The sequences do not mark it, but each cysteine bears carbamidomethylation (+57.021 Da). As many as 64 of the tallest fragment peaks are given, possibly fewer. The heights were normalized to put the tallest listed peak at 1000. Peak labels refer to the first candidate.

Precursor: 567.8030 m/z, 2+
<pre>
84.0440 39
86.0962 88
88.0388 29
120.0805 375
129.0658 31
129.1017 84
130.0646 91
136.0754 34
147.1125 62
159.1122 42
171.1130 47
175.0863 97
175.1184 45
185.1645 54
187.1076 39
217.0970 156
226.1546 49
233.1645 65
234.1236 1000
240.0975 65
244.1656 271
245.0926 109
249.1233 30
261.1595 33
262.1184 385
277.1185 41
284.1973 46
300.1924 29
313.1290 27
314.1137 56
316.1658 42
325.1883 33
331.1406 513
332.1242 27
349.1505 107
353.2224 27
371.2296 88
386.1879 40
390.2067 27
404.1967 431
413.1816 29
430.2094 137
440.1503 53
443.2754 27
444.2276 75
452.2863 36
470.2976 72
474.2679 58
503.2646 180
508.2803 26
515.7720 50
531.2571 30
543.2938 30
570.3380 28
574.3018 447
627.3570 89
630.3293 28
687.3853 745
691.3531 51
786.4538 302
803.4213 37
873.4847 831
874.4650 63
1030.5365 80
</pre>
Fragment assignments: 147.1125 = y1 +K; 244.1656 = y2 +P; 404.1967 = y3 +C; 503.2646 = y4 +V; 574.3018 = y5 +A; 687.3853 = y6 +I; 786.4538 = y7 +V; 873.4847 = y8 +S; 262.1184 = b2 +NF; 349.1505 = b3 +S; 129.1017 = y1-H2O; 226.1546 = y2-H2O; 386.1879 = y3-H2O; 245.0926 = b2-NH3; 331.1406 = b3-H2O; 332.1242 = b3-NH3; 430.2094 = b4-H2O; 543.2938 = b5-H2O; 234.1236 = a2; 159.1122 = SV-CO internal; 171.1130 = AV internal; 187.1076 = SV internal; 284.1973 = VIA internal; 300.1924 = SVI internal; 371.2296 = SVIA internal; 444.2276 = IAVC internal; 86.0962 = immonium L/I; 120.0805 = immonium F
Candidates:
* NFSVIAVCPK (very high)
Mods: only the fixed ones
Chemical formula: C51H83N13O14S
Calculated mass: 1133.5903 Da
Intensity explained: 79%
Order not fixed by the main ion series: N1-F2

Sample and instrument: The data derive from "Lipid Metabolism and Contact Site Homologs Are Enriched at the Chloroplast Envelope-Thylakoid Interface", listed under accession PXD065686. In terms of species, the sample is from Lathyrus oleraceus. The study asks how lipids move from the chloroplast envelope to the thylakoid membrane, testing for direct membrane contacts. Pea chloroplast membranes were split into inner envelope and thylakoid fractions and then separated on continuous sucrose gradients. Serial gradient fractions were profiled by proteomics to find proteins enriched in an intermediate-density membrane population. The sample: material: chloroplast membrane fraction; extract: sucrose gradient membrane fraction, in-gel tryptic digest. The digesting enzyme was trypsin. MS/MS acquired on Orbitrap Eclipse.